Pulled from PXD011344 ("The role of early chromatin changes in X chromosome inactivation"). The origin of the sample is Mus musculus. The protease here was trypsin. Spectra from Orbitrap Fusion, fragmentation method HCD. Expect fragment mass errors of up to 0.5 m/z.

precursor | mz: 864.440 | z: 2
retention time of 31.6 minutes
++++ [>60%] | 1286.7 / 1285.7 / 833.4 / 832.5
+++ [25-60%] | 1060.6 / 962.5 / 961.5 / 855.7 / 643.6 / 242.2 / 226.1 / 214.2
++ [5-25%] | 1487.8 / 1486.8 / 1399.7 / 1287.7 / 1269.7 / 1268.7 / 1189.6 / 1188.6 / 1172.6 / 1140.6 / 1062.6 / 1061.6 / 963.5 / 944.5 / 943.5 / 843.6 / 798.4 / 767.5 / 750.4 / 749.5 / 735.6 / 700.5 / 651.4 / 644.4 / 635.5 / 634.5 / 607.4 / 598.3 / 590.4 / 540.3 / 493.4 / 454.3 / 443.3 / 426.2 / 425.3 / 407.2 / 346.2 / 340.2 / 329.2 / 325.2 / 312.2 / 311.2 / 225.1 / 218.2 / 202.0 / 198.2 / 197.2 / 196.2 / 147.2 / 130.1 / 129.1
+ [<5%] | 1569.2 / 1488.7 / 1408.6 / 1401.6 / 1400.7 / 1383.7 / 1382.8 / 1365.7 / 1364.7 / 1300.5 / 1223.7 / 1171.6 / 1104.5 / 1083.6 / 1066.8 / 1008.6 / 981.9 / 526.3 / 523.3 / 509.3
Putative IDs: {"QISNPQVEPQNFQAK": "almost certain"}
Modified residues: none | Explained intensity: 75%
Assigned peaks: [(129.1, "y1-H2O"), (147.2, "y1"), (214.2, "a2"), (218.2, "y2"), (225.1, "b2-NH3"), (242.2, "b2"), (311.2, "b3-H2O"), (329.2, "b3"), (346.2, "y3"), (425.3, "b4-H2O"), (443.3, "b4"), (493.4, "y4"), (523.3, "b5-NH3"), (540.3, "b5"), (607.4, "y5"), (634.5, "y11-H2O 2+"), (643.6, "y11 2+"), (651.4, "b6-NH3"), (700.5, "y12 2+"), (735.6, "y6"), (749.5, "b7-H2O"), (750.4, "b7-NH3"), (767.5, "b7"), (832.5, "y7"), (833.4, "y7 M+1"), (855.7, "prec-H2O 2+"), (943.5, "y8-H2O"), (944.5, "y8-NH3"), (961.5, "y8"), (962.5, "y8 M+1"), (1060.6, "y9"), (1061.6, "y9 M+1"), (1104.5, "b10-NH3"), (1171.6, "y10-NH3"), (1188.6, "y10"), (1189.6, "y10 M+1"), (1268.7, "y11-NH3"), (1269.7, "y11-NH3 M+1"), (1285.7, "y11"), (1286.7, "y11 M+1"), (1364.7, "b12-H2O"), (1365.7, "b12-NH3"), (1399.7, "y12"), (1400.7, "y12 M+1"), (1486.8, "y13"), (1487.8, "y13 M+1")]